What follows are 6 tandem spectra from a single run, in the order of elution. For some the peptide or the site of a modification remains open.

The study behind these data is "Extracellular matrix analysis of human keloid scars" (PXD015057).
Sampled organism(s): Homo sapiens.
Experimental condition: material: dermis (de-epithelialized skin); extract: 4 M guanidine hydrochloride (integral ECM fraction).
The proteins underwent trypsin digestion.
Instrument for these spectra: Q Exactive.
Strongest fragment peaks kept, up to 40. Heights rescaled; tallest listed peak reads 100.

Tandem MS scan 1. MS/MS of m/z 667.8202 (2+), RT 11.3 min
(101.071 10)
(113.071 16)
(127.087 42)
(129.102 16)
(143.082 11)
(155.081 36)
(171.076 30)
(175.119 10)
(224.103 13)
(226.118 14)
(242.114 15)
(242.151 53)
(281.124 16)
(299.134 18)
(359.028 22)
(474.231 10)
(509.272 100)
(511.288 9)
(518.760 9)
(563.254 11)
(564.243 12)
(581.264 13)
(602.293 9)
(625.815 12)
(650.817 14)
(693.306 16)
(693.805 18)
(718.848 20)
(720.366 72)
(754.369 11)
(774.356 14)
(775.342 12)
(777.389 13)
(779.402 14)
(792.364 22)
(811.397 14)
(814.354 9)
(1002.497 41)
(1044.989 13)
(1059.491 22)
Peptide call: GPSGPQGP[Oxidation]GGPP[Oxidation]GP[Oxidation]K
Posterior probability: 15%
Other possibilities: GPSGPQGPGGP[Oxidation]P[Oxidation]GP[Oxidation]K (10%); GPSGPQGP[Oxidation]GGP[Oxidation]P[Oxidation]GPK (10%)
These differ only in where the modification sits.
Peak assignments (first sequence):
101.071: Imm-Q
127.087: a2
129.102: y1-H2O
155.081: b2
224.103: b3-H2O
242.114: b3
242.151: y2-H2O
281.124: b4-H2O
299.134: b4
518.760: y11++
563.254: b7-H2O
564.243: b7-NH3
581.264: b7
754.369: y8
811.397: y9

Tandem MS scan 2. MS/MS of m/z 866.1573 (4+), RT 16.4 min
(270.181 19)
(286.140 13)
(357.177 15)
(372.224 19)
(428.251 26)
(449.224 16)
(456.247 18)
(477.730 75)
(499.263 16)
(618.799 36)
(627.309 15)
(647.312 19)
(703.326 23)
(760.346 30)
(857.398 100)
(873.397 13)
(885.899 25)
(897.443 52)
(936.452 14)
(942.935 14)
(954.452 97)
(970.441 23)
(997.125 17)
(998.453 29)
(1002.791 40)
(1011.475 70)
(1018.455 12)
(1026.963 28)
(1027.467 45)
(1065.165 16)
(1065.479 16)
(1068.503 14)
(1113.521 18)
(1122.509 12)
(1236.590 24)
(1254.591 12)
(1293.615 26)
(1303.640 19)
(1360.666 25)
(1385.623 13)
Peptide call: unassigned

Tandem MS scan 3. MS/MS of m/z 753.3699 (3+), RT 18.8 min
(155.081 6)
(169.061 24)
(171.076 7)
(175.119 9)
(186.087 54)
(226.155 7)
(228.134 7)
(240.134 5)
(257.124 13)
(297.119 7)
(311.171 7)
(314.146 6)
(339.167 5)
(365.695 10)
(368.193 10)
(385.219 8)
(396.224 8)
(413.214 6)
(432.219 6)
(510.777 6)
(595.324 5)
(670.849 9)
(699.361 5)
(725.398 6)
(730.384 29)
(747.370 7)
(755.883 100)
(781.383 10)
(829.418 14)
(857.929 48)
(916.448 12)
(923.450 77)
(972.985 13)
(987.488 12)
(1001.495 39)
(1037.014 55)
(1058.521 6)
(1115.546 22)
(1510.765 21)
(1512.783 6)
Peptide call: GQAGVMGFP[Oxidation]GPKGAAGEP[Oxidation]GKAGER
Posterior probability: 75%
Peak assignments:
155.081: internal GP
169.061: b2-NH3
171.076: internal P[Oxidation]G
175.119: y1
186.087: b2
226.155: internal PK
228.134: internal AGV
257.124: b3
297.119: b4-NH3
314.146: b4
365.695: y7++
385.219: a5
396.224: internal P[Oxidation]GPK
413.214: b5
432.219: y4
670.849: y14++
699.361: y15++
730.384: y7
747.370: prec-H2O+++
755.883: y16++
829.418: y17++
857.929: y18++
916.448: y9
923.450: y19++
972.985: y20++
987.488: y10
1001.495: y21++
1037.014: y22++
1058.521: y11
1115.546: y12
1510.765: y16

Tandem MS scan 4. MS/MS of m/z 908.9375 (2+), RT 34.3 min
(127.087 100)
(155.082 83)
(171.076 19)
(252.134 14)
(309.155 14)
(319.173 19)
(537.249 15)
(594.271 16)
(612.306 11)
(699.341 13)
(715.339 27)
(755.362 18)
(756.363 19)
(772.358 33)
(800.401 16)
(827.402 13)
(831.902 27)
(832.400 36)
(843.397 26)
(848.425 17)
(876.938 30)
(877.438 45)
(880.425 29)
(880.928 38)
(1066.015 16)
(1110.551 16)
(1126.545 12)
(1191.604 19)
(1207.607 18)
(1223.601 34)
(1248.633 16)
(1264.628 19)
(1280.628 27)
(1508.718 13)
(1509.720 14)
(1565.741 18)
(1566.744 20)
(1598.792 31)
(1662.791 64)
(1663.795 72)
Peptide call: GPPGPMGPP[Oxidation]GLAGPP[Oxidation]GESGR
Posterior probability: 60%
Peak assignments:
127.087: a2
155.082: b2
171.076: internal P[Oxidation]G
252.134: b3
309.155: b4
319.173: y3
537.249: b6
594.271: b7
612.306: y13++
715.339: y7
772.358: y8
831.902: y18++
832.400: y18++ M+1
843.397: y9
880.425: y19++
880.928: y19++ M+1
1126.545: y12
1223.601: y13
1280.628: y14
1508.718: y16
1509.720: y16 M+1
1565.741: y17
1566.744: y17 M+1
1662.791: y18
1663.795: y18 M+1

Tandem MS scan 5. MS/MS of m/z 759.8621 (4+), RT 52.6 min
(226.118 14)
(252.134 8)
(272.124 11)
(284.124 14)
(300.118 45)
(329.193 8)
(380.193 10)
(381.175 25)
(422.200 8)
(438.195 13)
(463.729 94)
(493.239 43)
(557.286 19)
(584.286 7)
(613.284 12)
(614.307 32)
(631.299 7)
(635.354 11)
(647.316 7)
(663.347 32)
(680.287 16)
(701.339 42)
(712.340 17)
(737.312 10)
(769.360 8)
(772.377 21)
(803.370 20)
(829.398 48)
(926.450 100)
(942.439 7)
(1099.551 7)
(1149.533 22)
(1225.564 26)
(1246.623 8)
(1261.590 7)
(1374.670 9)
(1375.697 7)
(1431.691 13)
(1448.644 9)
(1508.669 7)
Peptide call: GLP[Oxidation]GPPGAPGPQGFQGPPGEP[Oxidation]GEPGASGPMGPR
Posterior probability: 20%
Other possibilities: GLPGPP[Oxidation]GAPGPQGFQGPPGEP[Oxidation]GEPGASGPMGPR (20%)
These differ only in where the modification sits.
Peak assignments (first sequence):
226.118: internal PQ
252.134: internal GPP
284.124: internal PGE
300.118: internal GEP[Oxidation]
329.193: y3
380.193: internal PGPQ
381.175: internal PPGE
422.200: internal P[Oxidation]GPPG
463.729: y10++
493.239: internal P[Oxidation]GPPGA
557.286: y5
584.286: internal PGPQGF
613.284: y13++
614.307: y6
635.354: a8
663.347: b8
701.339: y7
772.377: y8
803.370: y17++
829.398: y9
926.450: y10
1099.551: b13
1225.564: y13
1246.623: b14
1374.670: b15
1431.691: b16
1508.669: y16

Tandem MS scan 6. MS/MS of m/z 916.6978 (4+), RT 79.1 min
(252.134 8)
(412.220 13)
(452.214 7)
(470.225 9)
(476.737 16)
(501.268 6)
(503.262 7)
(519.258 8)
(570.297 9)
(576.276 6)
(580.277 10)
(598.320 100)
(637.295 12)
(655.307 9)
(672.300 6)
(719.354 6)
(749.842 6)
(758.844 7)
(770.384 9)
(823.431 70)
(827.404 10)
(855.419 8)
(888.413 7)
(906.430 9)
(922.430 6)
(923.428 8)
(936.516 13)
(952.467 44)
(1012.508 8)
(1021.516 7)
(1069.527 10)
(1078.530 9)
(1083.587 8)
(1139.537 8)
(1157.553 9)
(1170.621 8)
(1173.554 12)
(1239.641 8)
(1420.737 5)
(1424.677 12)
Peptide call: TGDAGPVGPPGPP[Oxidation]GPPGPPGPPSAGFDFSFLPQPPQEK
Posterior probability: 15%
Other possibilities: TGDAGPVGPPGPPGPP[Oxidation]GPPGPPSAGFDFSFLPQPPQEK (10%); TGDAGPVGPP[Oxidation]GPPGPPGPPGPPSAGFDFSFLPQPPQEK (10%)
These differ only in where the modification sits.
Peak assignments (first sequence):
252.134: internal GPP
412.220: y7++
452.214: internal PPQE
501.268: y4
503.262: internal PPGPPG
519.258: internal PPGPP[Oxidation]G
580.277: b7-H2O
598.320: y5
637.295: b8-H2O
655.307: b8
823.431: y7
906.430: b11
936.516: y8
1083.587: y9
1170.621: y10
1173.554: b14
1424.677: b17